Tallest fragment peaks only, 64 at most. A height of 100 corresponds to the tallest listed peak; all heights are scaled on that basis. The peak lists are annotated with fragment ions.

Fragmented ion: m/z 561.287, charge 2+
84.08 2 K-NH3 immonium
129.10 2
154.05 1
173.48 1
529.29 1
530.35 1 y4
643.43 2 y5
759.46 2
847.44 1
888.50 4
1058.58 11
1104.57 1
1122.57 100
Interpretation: SM(ox)EDLNKRL
Confidence: fairly high
Alternative assignments: nothing close
PTMs: oxidation on M2
Elemental formula: C45H80N14O17S
Theoretical neutral mass: 1120.5547 Da
Bonds covered: 2 of 8
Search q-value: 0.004
Protein: Cyclin-dependent kinase 17 (CDK17, Q00537)
Residues: 137-145
Protein's organism: Homo sapiens
Order not shown by the fragments: S1-D4, N6-L9

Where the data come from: Organism of origin: Homo sapiens. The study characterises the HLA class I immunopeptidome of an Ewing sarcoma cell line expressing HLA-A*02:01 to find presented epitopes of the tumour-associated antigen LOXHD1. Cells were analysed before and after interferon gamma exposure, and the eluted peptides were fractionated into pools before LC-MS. Protease: none. Tandem mass spectra were obtained on Orbitrap Fusion.